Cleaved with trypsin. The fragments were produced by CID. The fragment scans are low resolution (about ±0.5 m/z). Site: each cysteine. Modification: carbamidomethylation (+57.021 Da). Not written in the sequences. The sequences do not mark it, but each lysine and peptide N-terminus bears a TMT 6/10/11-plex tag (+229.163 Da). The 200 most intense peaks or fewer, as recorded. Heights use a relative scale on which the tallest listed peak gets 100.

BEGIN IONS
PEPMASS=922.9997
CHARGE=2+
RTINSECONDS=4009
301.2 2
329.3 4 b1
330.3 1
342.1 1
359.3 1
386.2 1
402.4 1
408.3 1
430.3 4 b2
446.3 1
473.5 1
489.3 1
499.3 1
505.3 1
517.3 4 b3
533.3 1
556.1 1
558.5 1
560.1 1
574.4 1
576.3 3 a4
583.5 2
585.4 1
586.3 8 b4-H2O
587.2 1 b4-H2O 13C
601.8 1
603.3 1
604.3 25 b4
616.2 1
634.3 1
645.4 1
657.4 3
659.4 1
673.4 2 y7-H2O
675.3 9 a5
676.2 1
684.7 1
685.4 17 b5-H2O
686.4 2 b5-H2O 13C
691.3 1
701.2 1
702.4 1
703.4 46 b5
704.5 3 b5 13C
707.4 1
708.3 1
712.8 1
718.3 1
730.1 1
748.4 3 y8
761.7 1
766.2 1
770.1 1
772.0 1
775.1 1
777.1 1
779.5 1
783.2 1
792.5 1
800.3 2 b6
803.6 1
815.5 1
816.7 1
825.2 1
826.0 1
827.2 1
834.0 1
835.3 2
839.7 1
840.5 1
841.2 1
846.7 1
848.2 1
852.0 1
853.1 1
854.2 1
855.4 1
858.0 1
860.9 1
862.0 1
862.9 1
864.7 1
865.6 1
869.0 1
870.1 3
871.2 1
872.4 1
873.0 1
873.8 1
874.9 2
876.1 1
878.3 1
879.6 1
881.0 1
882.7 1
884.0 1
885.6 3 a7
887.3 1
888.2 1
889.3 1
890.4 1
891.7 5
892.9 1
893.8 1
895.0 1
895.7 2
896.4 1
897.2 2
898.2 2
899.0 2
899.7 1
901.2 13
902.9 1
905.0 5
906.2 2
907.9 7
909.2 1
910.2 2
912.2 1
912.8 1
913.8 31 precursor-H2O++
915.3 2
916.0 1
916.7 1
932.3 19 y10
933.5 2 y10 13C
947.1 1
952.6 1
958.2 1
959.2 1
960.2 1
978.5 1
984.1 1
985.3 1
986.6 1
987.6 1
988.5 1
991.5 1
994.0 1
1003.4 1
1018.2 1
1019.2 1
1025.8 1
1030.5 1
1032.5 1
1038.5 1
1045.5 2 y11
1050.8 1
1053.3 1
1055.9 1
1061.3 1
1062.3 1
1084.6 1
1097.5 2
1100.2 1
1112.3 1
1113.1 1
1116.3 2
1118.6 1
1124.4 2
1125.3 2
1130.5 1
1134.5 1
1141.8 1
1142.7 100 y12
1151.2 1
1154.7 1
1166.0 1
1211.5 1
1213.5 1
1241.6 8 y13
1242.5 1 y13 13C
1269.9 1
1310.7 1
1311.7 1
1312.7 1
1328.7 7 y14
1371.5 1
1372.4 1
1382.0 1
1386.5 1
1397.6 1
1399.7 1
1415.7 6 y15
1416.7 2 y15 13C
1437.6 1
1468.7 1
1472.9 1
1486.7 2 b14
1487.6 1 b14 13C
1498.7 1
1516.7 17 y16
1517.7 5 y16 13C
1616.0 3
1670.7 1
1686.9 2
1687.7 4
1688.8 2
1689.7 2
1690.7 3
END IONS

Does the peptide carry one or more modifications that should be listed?
Nope.

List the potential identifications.
VTSSVPLPSGGTSSPSR, 99%

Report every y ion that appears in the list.
y8, y10, y11, y12, y13, y14, y15 and y16.

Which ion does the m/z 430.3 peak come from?
For m/z 430.3, the assignment is b2: the first 2 residues (VT), charge 1+.